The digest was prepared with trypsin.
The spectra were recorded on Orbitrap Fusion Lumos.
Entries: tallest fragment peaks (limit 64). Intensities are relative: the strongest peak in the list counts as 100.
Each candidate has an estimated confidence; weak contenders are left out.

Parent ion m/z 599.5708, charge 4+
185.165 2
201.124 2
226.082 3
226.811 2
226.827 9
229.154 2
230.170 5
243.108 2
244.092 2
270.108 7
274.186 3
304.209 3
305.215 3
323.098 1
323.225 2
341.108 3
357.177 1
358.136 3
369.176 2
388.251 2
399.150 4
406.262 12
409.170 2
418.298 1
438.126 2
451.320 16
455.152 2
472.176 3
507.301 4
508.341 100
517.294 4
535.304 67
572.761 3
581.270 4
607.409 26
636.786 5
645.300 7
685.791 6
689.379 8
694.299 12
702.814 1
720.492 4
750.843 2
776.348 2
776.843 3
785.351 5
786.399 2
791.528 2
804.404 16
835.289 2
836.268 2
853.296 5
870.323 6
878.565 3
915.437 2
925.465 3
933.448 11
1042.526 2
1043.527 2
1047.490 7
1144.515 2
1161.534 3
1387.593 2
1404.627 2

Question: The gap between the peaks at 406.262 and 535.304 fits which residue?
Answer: Subtraction gives 129.042, which matches the residue mass of glutamate (E) (129.043).

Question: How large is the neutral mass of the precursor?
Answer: Applying (m/z − 1.00728) × 4 yields 2394.254 Da.

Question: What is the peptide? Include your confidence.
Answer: (tmtpro)-TEPGDENNQDISALVGK(tmtpro) (0.99)

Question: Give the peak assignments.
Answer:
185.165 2 ?
201.124 2 internal-IS
226.082 3 internal-EN-18
226.811 2 ?
226.827 9 ?
229.154 2 ?
230.170 5 ?
243.108 2 internal-NQ
244.092 2 internal-EN
270.108 7 internal-PGD
274.186 3 ?
304.209 3 y3(2+)
305.215 3 intact tag
323.098 1 ?
323.225 2 ?
341.108 3 ?
357.177 1 internal-QDI
358.136 3 internal-ENN
369.176 2 ?
388.251 2 ?
399.150 4 internal-EPGD
406.262 12 b1
409.170 2 ?
418.298 1 ?
438.126 2 ?
451.320 16 y1
455.152 2 ?
472.176 3 internal-NNQD
507.301 4 ?
508.341 100 y2
517.294 4 b2-18
535.304 67 b2
572.761 3 ?
581.270 4 ?
607.409 26 y3
636.786 5 ?
645.300 7 ?
685.791 6 ?
689.379 8 b4
694.299 12 ?
702.814 1 ?
720.492 4 y4
750.843 2 ?
776.348 2 ?
776.843 3 ?
785.351 5 ?
786.399 2 b5-18
791.528 2 y5
804.404 16 b5
835.289 2 ?
836.268 2 ?
853.296 5 ?
870.323 6 ?
878.565 3 y6
915.437 2 b6-18
925.465 3 ?
933.448 11 b6
1042.526 2 ?
1043.527 2 ?
1047.490 7 b7
1144.515 2 b8-17
1161.534 3 b8
1387.593 2 b10-17
1404.627 2 b10

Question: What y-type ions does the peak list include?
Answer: y1, y2, y3, y4, y5 and y6.

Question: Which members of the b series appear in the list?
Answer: b1, b2, b4, b5, b6, b7, b8 and b10.

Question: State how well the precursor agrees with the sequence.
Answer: The mass error is +0.7 ppm, as the calculated m/z is 599.5704.